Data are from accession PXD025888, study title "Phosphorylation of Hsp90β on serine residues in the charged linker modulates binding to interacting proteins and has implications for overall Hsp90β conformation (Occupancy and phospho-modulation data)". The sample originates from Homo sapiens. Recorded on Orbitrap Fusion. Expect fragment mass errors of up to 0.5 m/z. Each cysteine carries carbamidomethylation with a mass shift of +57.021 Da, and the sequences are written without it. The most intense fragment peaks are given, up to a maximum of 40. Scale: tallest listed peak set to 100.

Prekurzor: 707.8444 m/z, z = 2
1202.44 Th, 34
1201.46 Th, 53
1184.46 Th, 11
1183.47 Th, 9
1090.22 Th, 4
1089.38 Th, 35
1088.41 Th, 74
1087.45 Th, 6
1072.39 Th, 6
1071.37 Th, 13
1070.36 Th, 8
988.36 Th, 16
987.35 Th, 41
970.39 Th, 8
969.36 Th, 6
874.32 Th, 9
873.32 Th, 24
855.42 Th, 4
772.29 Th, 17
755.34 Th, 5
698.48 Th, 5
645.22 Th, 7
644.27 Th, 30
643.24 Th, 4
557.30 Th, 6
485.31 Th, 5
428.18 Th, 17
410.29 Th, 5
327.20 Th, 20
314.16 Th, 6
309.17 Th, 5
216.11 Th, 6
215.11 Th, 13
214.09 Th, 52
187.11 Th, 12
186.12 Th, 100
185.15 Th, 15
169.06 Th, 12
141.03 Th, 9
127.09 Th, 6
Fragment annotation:
mz,ion
185.15,y1
186.12,a2
214.09,b2
309.17,b3-H2O
314.16,y2
327.20,b3
428.18,y3 or b4
485.31,y8-H2O(2+)
557.30,y4
643.24,b6
644.27,y5
645.22,y5 M+1
755.34,y6-NH3
772.29,y6
855.42,y7-H2O
873.32,y7
874.32,y7 M+1
970.39,b9-NH3 or y8-NH3
987.35,y8
988.36,y8 M+1
1070.36,y9-H2O
1071.37,y9-NH3
1072.39,y9-NH3 M+1
1088.41,y9
1089.38,y9 M+1
1183.47,y10-H2O
1184.46,y10-NH3
1201.46,y10
1202.44,y10 M+1
Ranked matches:
  NVLTNTQSENER(+10.01) [high]
PTMs: a heavy SILAC label on R12
Formula: C49[13C]6H93N15[15N]4O24
Mass error: +1.3 ppm
Intensity explained: 88%
Backbone bonds with an ion: 9 of 11
Organism: Homo sapiens
Neutral mass: 1413.674 Da
Order not fixed by the main ion series: N1-V2, E9-N10